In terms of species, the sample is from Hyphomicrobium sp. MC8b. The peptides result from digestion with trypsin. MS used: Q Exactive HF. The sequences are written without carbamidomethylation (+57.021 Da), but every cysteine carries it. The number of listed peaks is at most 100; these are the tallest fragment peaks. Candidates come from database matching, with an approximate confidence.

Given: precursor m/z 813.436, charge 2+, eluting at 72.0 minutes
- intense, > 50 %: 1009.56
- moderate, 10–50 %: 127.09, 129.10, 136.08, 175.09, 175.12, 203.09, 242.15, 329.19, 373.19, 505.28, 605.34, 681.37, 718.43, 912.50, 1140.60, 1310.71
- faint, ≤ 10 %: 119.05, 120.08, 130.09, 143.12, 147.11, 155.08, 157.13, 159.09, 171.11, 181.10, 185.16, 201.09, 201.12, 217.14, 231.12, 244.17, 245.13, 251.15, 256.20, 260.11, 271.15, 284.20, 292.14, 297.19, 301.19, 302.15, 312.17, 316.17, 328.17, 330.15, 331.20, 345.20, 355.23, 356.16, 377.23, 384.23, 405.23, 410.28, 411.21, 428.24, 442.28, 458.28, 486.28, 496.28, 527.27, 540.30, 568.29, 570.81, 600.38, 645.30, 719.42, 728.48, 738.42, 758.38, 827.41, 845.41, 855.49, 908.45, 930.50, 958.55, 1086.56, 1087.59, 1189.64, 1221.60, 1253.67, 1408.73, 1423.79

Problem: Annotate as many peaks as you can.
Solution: 175.12 y1 +R | 329.19 y3 +PG | 442.28 y4 +L | 605.34 y5 +Y | 718.43 y6 +I | 855.49 y7 +H | 428.24 y7^2 | 912.50 y8 +G | 1009.56 y9 +P | 505.28 y9^2 | 1140.60 y10 +M | 570.81 y10^2 | 1253.67 y11 +I | 1310.71 y12 +G | 1423.79 y13 +L | 203.09 b2 +AM | 316.17 b3 +L | 373.19 b4 +G | 486.28 b5 +I | 908.45 b9 | 312.17 y3-NH3 | 175.09 a2 | 345.20 a4 | 458.28 a5 | 127.09 int. PG-CO | 143.12 int. LG-CO | 155.08 int. PG | 171.11 int. LG | 217.14 int. ML-CO | 245.13 int. ML | 251.15 int. HI | 284.20 int. LGI | 292.14 int. PGH | 302.15 int. MLG | 405.23 int. PGHI | 568.29 int. PGHIY | 681.37 int. PGHIYL | 136.08 Y immonium

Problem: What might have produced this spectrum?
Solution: AMLGIMPGHIYLPGR
Confidence in the match: 0.99
Not ruled out: none found

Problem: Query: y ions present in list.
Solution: y1, y3, y4, y5, y6, y7, y8, y9, y10, y11, y12 and y13.

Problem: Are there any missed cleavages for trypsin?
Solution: No, none.

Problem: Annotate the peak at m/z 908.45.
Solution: Peak m/z 908.45 -> b9: the first 9 residues (AMLGIMPGH), charge 1+.